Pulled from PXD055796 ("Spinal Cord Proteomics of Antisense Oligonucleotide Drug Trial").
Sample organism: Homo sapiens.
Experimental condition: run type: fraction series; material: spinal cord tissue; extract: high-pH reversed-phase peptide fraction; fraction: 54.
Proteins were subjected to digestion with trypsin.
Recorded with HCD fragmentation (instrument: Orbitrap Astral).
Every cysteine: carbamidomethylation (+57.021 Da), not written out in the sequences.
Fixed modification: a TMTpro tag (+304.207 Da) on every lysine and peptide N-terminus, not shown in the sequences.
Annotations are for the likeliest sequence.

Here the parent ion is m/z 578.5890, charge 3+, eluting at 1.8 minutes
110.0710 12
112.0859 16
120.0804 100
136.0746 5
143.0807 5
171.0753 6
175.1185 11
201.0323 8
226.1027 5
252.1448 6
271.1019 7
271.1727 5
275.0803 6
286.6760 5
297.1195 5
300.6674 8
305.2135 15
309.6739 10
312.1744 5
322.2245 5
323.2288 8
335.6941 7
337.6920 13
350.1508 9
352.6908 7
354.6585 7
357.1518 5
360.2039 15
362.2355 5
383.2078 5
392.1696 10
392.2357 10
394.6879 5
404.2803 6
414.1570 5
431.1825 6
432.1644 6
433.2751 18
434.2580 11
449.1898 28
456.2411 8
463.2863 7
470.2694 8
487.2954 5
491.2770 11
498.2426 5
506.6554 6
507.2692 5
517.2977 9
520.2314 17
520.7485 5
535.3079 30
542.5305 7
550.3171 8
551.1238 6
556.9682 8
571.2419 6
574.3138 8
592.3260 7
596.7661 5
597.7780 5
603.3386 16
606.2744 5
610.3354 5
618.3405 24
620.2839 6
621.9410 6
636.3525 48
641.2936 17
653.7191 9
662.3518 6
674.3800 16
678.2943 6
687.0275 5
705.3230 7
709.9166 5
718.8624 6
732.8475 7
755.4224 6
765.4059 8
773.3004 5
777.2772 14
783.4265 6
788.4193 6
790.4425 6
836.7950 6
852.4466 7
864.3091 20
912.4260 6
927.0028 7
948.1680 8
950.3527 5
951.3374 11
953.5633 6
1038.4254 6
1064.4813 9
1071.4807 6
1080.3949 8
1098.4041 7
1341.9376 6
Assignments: 175.1185 is y1 | 392.1696 is y3 | 449.1898 is y4 | 520.2314 is y5 | 777.2772 is y7 | 864.3091 is y8 | 951.3374 is y9 | 1098.4041 is y10 | 434.2580 is b1 | 535.3079 is b2 | 636.3525 is b3 | 783.4265 is b4 | 431.1825 is y4-H2O | 432.1644 is y4-NH3 | 1080.3949 is y10-H2O | 517.2977 is b2-H2O | 618.3405 is b3-H2O | 765.4059 is b4-H2O | 852.4466 is b5-H2O | 755.4224 is a4 | 275.0803 is internal-GCG | 112.0859 is immonium R-NH3 | 120.0804 is immonium F | 305.2135 is tag ion
Possible peptides: {"ETTFSSN[-17.0265]CAGCGR": "75%"}
Measured neutral mass: 1732.745 Da